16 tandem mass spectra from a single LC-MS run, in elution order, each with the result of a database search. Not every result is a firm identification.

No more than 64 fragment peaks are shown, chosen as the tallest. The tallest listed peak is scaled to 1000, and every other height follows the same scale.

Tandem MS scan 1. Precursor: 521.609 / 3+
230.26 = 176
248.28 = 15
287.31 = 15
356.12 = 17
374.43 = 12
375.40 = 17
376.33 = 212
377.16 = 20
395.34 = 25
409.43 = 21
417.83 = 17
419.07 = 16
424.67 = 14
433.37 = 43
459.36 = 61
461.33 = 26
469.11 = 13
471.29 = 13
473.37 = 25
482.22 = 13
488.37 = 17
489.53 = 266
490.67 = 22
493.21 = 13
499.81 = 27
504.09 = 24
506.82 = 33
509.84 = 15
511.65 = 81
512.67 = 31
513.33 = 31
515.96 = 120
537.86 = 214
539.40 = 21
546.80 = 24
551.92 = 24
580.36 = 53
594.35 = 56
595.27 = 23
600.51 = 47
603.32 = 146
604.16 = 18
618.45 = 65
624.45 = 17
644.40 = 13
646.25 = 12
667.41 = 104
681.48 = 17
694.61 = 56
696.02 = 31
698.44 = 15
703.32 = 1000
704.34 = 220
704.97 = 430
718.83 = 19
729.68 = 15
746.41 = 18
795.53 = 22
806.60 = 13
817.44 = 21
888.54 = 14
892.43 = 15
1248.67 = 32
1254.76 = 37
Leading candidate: unassigned

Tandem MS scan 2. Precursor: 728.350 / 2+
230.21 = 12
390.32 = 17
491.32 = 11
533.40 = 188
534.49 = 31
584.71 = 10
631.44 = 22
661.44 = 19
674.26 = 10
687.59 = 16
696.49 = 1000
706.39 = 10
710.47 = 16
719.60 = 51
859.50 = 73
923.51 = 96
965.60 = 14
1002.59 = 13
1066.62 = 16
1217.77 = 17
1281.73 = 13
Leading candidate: [+229.1629]-C[+57.0215]TGLM[+15.9949]DNMLR
Estimated probability: 0.99
Mods: a TMT 6/10/11-plex tag on the N-terminus, carbamidomethylation on C1 and oxidation on M5; Backbone bonds with an ion: 5 of 9; Source protein: NADH dehydrogenase [ubiquinone] 1 subunit C2 (Ndufc2, Q9CQ54)
Peaks accounted for: y4 533.40 | b6 923.51 | precursor-H2O 2+ 719.60 | y4 M+1 534.49 | y5-NH3 631.44 | b4 661.44 | b1 390.32 | b9 1281.73 | b2 491.32

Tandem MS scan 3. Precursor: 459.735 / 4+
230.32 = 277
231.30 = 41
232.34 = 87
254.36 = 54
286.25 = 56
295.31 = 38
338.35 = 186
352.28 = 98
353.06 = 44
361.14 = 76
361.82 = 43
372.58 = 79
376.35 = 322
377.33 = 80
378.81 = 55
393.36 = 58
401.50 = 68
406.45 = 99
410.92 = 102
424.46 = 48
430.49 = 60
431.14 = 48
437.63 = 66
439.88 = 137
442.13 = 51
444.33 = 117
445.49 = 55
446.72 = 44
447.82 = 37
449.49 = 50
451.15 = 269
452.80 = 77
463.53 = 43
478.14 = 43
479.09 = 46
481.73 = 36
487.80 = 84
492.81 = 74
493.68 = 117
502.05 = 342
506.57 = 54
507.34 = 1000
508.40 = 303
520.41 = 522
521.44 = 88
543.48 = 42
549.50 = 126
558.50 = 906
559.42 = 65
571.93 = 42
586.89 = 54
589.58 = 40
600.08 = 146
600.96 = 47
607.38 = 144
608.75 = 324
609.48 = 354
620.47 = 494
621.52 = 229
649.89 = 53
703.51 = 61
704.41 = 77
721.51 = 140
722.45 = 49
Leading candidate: [+229.1629]-YNLTLENNSGSK[+229.1629] with a calcium ion in place of two protons (+37.947 Da); the site is not settled
Estimated probability: 0.90
Source protein: Titin (Ttn, A2ASS6)
Peaks accounted for: b2 507.34 | y8 2+ or b7 2+ 558.50 | y3 520.41 | b3 620.47 | y7 2+ 502.05 | y9 2+ 608.75 | y1 376.35 | b2 M+1 508.40 | b3 M+1 621.52 | y9-H2O 2+ 600.08 | y4 607.38 | y5 or b4 721.51 | b7-H2O 2+ or y8-H2O 2+ 549.50 | y3 M+1 521.44 | y2 2+ 232.34 | y1 M+1 377.33 | b1 393.36

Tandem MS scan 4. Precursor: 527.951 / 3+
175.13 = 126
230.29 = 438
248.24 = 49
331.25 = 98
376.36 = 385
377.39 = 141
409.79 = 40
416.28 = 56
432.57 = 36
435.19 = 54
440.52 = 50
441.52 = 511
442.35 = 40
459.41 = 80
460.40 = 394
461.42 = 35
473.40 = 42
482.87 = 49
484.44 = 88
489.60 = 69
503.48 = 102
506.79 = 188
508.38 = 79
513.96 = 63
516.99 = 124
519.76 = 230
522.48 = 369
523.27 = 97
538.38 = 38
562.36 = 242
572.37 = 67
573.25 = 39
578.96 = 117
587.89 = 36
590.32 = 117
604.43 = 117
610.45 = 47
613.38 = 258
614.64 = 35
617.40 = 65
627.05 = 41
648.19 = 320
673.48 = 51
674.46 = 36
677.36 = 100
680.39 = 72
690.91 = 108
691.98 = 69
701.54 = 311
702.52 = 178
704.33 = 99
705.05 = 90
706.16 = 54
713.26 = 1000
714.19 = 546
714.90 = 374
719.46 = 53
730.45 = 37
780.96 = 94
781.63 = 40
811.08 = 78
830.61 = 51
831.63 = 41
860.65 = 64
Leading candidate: [+229.1629]-TQLEENISQLR with a sodium ion in place of a proton (+21.982 Da) (unlocalised)
Estimated probability: 0.90
Source protein: MICOS complex subunit Mic26 (Apoo, Q9DCZ4)
Peaks accounted for: y7 2+ 441.52 | b2 2+ 230.29 | b9 2+ 648.19 | b4 701.54 | y9 2+ 562.36 | b4 M+1 702.52 | y1 175.13 | y4 503.48 | b10 2+ 704.33 | b1 331.25 | b2 459.41 | b3 572.37 | y3 416.28 | y6 730.45

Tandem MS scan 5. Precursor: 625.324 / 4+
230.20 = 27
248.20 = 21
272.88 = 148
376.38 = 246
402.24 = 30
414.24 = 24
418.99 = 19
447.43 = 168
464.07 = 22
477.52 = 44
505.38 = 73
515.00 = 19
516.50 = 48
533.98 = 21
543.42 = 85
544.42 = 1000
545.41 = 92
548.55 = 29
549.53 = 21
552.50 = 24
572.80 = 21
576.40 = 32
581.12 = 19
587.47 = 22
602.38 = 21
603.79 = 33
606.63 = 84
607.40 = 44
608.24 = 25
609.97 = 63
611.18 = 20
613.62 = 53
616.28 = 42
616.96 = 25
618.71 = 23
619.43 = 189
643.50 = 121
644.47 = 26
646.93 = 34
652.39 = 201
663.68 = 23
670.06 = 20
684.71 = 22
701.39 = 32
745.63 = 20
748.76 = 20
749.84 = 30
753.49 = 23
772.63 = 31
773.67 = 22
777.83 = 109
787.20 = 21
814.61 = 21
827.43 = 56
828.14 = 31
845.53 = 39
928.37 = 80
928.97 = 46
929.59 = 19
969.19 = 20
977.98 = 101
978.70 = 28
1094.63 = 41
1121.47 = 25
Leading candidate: [+229.1629]-ATNQGGSVSGTASLEVEVPAK[+229.1629], carrying a calcium ion in place of two protons (+37.947 Da) at an undetermined site
Estimated probability: 0.90
Source protein: Titin (Ttn, A2ASS6)
Peaks accounted for: y3 544.42 | y1 376.38 | y2 447.43 | y3 2+ 272.88 | y4 643.50 | y13 2+ 777.83 | b18 2+ 977.98 | y3 M+1 545.41 | b7 845.53 | y8 2+ 576.40 | b5 701.39 | y5 772.63 | b15 2+ 814.61

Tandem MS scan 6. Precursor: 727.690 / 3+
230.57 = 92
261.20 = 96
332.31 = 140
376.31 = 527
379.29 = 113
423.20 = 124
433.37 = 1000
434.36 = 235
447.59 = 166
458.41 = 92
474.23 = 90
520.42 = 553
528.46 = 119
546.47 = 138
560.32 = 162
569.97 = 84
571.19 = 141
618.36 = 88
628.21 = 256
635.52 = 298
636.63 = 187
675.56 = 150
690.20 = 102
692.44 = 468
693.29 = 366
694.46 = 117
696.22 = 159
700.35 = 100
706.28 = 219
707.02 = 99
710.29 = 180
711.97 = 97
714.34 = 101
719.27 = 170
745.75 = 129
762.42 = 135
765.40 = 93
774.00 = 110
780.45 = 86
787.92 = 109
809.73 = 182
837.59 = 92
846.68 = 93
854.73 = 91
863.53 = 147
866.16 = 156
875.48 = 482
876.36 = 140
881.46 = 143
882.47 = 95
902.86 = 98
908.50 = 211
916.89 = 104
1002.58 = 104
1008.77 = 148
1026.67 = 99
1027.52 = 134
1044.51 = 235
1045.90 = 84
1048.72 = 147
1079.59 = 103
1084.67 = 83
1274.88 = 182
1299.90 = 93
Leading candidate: LM[+15.9949]ATLFSTYASADTGDSGK[+229.1629]
Estimated probability: 0.99
Mods: oxidation on M2 and a TMT 6/10/11-plex tag on K19; Backbone bonds with an ion: 12 of 18; Source protein: Myosin-6 (Myh6, Q02566)
Peaks accounted for: y2 433.37 | y3 520.42 | y1 376.31 | y5 692.44 | y4 635.52 | y2 M+1 434.36 | b9 1044.51 | y7 908.50 | b17-H2O 2+ or y15-H2O 2+ 866.16 | b8-H2O 863.53 | b8 881.46 | b3 332.31 | b5 546.47 | b7-H2O 762.42 | b15 2+ 774.00 | b2 261.20 | b8 M+1 882.47 | y4-NH3 618.36 | b7 780.45

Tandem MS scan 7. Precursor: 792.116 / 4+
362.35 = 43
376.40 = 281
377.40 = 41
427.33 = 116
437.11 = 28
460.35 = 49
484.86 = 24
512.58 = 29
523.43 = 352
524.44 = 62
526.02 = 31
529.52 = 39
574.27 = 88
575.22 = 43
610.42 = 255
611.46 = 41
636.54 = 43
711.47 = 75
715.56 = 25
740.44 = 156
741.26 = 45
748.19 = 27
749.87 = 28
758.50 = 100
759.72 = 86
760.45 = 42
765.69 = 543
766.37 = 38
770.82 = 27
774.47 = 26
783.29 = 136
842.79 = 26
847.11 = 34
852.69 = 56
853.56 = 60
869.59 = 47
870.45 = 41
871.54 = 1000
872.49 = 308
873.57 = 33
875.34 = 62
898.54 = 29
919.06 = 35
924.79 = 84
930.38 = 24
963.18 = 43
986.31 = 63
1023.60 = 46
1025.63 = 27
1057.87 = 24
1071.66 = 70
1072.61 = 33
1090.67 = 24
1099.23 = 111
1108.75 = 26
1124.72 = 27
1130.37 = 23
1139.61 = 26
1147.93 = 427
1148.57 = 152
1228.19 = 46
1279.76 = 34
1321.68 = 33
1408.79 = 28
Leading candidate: not identified

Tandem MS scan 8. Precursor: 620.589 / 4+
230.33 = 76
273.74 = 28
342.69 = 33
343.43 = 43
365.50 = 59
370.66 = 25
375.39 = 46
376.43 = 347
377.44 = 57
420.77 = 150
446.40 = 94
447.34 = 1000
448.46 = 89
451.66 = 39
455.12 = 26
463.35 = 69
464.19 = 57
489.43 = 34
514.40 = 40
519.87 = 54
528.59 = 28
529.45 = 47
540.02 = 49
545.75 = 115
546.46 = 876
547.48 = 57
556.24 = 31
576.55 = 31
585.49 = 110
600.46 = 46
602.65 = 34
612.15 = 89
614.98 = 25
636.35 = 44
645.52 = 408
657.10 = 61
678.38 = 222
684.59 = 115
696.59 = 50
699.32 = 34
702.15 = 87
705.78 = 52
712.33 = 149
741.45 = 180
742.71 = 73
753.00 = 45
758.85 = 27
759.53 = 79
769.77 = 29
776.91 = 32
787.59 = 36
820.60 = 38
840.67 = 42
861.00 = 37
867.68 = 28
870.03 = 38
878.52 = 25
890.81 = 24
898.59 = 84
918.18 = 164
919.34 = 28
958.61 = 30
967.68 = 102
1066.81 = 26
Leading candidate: unassigned

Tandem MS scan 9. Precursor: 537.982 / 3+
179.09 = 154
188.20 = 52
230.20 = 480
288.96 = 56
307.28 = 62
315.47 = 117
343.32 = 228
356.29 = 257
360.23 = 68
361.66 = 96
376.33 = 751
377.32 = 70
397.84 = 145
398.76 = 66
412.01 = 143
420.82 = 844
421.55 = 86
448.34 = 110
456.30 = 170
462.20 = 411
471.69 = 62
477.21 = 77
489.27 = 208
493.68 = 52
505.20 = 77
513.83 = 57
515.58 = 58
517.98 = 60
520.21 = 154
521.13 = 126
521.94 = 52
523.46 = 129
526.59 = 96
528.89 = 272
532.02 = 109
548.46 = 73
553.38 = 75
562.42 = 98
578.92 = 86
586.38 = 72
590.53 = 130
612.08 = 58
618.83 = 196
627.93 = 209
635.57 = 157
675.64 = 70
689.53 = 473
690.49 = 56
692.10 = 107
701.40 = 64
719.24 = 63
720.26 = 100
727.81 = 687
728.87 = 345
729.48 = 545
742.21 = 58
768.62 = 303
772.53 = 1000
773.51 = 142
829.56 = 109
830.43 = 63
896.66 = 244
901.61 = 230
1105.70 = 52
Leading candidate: [+229.1629]-LLSNDEVTIK[+229.1629] plus a sodium ion in place of a proton (+21.982 Da), site not determined
Estimated probability: 0.90
Source protein: TFG protein (Tfg, Q9Z1A1)
Peaks accounted for: b5 772.53 | y5 2+ 420.82 | y1 376.33 | y4 689.53 | b6 2+ 462.20 | b1 343.32 | y2 489.27 | b9 2+ 618.83 | b2 456.30 | y9 2+ 635.57 | y5-H2O 2+ 412.01 | b5 M+1 773.51 | y3 590.53 | precursor-H2O 3+ 532.02 | b8 2+ 562.42 | y8 2+ 578.92 | b8-H2O 2+ 553.38 | y1 M+1 377.32 | y4 M+1 690.49 | b8-H2O 1105.70

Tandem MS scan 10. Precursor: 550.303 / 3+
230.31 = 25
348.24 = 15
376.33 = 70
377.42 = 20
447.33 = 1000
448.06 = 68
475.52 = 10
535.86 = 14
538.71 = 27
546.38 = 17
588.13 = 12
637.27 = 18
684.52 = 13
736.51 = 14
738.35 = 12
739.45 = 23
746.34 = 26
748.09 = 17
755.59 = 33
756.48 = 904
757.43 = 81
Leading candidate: [+229.1629]-FYTDPVEAVK[+229.1629] with a sodium ion in place of a proton (+21.982 Da) (unlocalised)
Estimated probability: 0.90
Source protein: Succinyl-CoA:3-ketoacid coenzyme A transferase 1, mitochondrial (Oxct1, Q9D0K2)
Peaks accounted for: y6 2+ 447.33 | b4 756.48 | b4 M+1 757.43 | y1 376.33 | b4-NH3 739.45

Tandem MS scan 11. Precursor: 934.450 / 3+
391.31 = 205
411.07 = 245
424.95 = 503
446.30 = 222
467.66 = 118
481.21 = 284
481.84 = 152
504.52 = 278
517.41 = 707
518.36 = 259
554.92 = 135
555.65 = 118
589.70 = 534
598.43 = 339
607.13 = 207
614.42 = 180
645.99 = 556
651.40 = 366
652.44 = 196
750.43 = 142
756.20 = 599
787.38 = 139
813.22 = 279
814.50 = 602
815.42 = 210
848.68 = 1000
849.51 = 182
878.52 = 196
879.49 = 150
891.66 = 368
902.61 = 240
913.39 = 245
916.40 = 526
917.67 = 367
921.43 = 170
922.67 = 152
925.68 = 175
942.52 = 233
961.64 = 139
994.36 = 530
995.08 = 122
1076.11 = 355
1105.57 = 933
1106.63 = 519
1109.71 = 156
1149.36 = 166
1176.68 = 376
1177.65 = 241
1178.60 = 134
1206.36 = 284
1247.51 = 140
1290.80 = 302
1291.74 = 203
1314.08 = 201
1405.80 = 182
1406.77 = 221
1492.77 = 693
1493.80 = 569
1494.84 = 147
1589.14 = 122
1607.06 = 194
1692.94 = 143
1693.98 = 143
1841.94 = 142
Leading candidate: [+229.1629]-SEAPPHIFSISDN[+0.9840]AYQYM[+15.9949]LTDR
Estimated probability: 0.85
Other contenders: something else, 0.15
Mods: a TMT 6/10/11-plex tag on the N-terminus, deamidation on N13 and oxidation on M18; Backbone bonds with an ion: 17 of 21
Peaks accounted for: b6 848.68 | y8 1105.57 | b3 517.41 | y6 814.50 | b12 2+ 756.20 | b16 2+ 994.36 | y8 M+1 1106.63 | b6 2+ 424.95 | y9 1176.68 | y5 651.40 | b17 2+ 1076.11 | b9 2+ 598.43 | b10-H2O 1290.80 | b19 2+ 1206.36 | y4 504.52 | b3 M+1 518.36 | y9 M+1 1177.65 | y7 942.52 | b2 446.30 | y11 1406.77 | y6 M+1 815.42 | y3 391.31 | b21 2+ 1314.08 | y5 M+1 652.44 | b6 M+1 849.51 | b4 614.42 | b7 961.64 | b8 2+ 554.92

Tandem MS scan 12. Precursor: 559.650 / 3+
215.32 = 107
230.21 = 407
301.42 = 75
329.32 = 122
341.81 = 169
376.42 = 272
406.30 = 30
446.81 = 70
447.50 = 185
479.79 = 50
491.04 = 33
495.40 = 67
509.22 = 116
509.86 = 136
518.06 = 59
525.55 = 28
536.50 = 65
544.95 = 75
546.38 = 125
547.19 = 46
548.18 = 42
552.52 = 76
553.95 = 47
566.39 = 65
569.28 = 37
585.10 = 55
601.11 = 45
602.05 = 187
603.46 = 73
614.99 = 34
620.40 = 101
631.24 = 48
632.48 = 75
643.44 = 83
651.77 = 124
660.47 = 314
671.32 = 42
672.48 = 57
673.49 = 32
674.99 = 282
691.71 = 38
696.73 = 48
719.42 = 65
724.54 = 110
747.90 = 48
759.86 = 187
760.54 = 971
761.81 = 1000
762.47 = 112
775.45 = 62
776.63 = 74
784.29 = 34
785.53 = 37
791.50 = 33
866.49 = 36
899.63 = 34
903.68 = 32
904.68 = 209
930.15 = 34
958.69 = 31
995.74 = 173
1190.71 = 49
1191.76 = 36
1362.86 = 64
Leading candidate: [+229.1629]-VYQVFENVAK[+229.1629] + a sodium ion in place of a proton (+21.982 Da) (site open)
Estimated probability: 0.90
Source protein: 2-methoxy-6-polyprenyl-1,4-benzoquinol methylase, mitochondrial (Coq5, Q9CXI0)
Peaks accounted for: y4 660.47 | y9 2+ 674.99 | y1 376.42 | y2 447.50 | y3 546.38 | b9 2+ 651.77 | b1 329.32 | b6 2+ 509.22 | b3 620.40 | y4-NH3 643.44 | b3-NH3 603.46 | b4 719.42 | b7 2+ 566.39 | y6 2+ 479.79 | y3 M+1 547.19 | b5 866.49 | y6 958.69 | y5 2+ 406.30

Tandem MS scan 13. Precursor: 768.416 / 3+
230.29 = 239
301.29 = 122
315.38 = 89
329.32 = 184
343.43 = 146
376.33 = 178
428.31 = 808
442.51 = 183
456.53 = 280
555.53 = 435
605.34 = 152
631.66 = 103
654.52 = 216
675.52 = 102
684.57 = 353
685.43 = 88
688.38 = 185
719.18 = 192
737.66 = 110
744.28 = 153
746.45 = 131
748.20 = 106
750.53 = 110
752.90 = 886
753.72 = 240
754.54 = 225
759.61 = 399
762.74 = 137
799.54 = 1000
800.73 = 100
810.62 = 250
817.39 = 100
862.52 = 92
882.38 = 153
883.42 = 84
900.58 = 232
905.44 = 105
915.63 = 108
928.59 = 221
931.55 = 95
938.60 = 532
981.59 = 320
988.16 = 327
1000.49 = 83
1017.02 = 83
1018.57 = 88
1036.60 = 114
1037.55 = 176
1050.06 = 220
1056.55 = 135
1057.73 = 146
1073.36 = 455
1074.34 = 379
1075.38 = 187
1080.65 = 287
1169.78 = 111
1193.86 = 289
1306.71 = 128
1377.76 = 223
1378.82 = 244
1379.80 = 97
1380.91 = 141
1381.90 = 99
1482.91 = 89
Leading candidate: unidentified

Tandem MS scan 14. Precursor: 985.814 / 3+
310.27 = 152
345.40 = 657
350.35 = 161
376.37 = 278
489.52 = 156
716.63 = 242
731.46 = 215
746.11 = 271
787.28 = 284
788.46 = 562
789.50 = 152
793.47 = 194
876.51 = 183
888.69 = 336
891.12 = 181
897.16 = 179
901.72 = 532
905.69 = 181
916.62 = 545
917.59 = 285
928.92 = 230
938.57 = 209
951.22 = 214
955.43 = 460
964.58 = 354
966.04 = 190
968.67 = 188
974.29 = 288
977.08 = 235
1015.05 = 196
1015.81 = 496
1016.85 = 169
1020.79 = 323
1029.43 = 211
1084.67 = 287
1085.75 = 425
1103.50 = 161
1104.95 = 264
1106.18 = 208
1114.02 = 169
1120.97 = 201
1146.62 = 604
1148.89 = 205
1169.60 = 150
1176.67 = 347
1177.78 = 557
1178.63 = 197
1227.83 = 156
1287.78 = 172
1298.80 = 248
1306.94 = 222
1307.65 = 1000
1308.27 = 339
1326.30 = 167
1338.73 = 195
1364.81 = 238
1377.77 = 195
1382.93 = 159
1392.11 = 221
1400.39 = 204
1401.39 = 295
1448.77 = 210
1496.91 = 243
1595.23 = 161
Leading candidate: no peptide assigned

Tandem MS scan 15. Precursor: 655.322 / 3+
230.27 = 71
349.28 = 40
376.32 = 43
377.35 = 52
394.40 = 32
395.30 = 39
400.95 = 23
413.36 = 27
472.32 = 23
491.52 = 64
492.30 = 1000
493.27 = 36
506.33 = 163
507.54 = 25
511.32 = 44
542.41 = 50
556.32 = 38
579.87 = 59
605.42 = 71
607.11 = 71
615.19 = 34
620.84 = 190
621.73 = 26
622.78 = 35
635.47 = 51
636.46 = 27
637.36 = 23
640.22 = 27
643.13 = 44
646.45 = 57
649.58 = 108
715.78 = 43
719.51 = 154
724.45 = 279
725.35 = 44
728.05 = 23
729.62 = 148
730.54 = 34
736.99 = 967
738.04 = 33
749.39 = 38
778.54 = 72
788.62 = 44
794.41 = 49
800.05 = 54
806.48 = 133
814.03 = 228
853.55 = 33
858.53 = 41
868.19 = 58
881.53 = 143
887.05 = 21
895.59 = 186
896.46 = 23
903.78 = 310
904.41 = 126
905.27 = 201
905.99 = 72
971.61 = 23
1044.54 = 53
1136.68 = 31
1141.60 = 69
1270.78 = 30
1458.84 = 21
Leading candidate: [+229.1629]-FDLNSPWEAFPAYR with a sodium ion in place of a proton (+21.982 Da); the site is not settled
Estimated probability: 0.90
Source protein: NADH dehydrogenase [ubiquinone] iron-sulfur protein 3, mitochondrial (Ndufs3, Q9DCT2)
Peaks accounted for: b2 492.30 | y12 2+ 736.99 | b6 903.78 | y6 724.45 | b12 2+ 814.03 | b8 2+ 620.84 | b13 2+ 895.59 | y4 506.33 | b4 719.51 | b10 2+ 729.62 | b5 806.48 | precursor-H2O 3+ 649.58 | b3 605.42 | y9-NH3 1141.60 | y9 2+ 579.87 | y8-NH3 1044.54 | b1 377.35 | y5-H2O 635.47 | y13 2+ 794.41 | y6 M+1 725.35 | a1 349.28 | b2 M+1 493.27 | b10 1458.84

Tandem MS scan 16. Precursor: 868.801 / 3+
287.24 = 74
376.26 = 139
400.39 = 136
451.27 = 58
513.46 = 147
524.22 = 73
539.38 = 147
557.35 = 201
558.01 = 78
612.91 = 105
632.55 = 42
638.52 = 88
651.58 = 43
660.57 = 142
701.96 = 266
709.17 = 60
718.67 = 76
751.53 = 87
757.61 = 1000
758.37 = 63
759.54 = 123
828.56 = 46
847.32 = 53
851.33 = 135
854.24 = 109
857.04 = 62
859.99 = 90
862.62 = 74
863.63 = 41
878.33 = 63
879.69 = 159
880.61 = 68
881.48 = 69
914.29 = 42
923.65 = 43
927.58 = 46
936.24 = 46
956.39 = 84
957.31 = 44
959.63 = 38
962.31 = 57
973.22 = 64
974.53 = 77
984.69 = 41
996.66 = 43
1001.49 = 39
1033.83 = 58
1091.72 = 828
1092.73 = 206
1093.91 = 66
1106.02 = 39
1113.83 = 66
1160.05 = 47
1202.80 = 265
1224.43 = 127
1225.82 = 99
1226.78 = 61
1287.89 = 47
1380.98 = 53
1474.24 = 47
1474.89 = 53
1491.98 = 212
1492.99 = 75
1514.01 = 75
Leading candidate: [+229.1629]-GLLFVTNIDSSDPDQLVYK[+229.1629] with a sodium ion in place of a proton (+21.982 Da) (unlocalised)
Estimated probability: 0.90
Source protein: Integrin alpha-7 (Itga7, Q61738)
Peaks accounted for: b12 2+ 757.61 | y7 1091.72 | y7 M+1 1092.73 | y5 879.69 | b3 513.46 | y2 539.38 | b4 660.57 | y1 376.26 | b2 400.39 | b5 or y11 2+ 759.54 | b9 2+ 612.91 | y3 638.52 | y4 751.53 | b1 287.24 | y5-NH3 862.62 | y5 M+1 880.61 | y15 2+ 973.22 | b17 2+ 1033.83 | b15 2+ 927.58 | y14 2+ 923.65

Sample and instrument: The sample was prepared from Mus musculus. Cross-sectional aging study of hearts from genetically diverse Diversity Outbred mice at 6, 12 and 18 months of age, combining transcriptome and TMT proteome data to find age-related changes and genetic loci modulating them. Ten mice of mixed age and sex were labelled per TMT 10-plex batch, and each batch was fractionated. Conditions of this sample: strain: Diversity Outbred; material: heart; mixed in run: 10 mice of ages 6, 12 and 18 months, both sexes. Digestion of the proteins employed trypsin. Acquisition details: instrument Orbitrap Fusion, fragmentation CID. Low-resolution MS/MS; allow 0.5 m/z on fragment masses.